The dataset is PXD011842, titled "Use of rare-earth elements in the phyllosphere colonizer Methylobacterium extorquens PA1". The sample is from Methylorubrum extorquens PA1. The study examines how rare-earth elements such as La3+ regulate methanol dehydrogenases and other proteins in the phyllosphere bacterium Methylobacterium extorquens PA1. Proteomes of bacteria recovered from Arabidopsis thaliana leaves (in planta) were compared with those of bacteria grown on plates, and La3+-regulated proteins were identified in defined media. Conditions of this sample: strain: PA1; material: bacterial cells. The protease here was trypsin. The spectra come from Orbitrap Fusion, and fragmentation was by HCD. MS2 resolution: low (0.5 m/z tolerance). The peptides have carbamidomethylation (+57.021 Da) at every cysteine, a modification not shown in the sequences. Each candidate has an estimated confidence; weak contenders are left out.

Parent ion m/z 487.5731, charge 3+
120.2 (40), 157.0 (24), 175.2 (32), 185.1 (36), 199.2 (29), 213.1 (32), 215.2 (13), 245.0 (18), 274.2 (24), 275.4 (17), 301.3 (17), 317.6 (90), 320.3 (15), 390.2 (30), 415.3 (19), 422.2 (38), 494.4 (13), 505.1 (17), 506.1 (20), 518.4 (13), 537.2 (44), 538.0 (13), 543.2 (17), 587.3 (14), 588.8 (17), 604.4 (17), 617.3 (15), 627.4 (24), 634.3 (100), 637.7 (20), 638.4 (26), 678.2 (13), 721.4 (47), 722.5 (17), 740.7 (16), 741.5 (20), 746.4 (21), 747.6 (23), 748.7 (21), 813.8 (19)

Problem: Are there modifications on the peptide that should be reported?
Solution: No, none to report.

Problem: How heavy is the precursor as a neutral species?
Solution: The m/z less the proton mass (1.00728), all multiplied by 3, is 1459.697 Da.

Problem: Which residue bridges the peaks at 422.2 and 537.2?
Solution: A residue mass of 115.0, that of aspartate (D), matches the observed gap of 115.0.

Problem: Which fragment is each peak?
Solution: y1 +R at 175.2, y3 +SC at 422.2, y4 +D at 537.2, y5 +P at 634.3, y5^2+ at 317.6, y6 +S at 721.4, b2 +IV at 213.1, b6 at 627.4, y5-NH3 at 617.3, a2 at 185.1, y6 M+1 at 722.5

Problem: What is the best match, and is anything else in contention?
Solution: IVVADEISPDSCR (99%)

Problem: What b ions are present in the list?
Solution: b2 and b6.

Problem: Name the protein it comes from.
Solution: Phosphoribosylaminoimidazole-succinocarboxamide synthase (purC, B7L1X6), residues 201 to 213.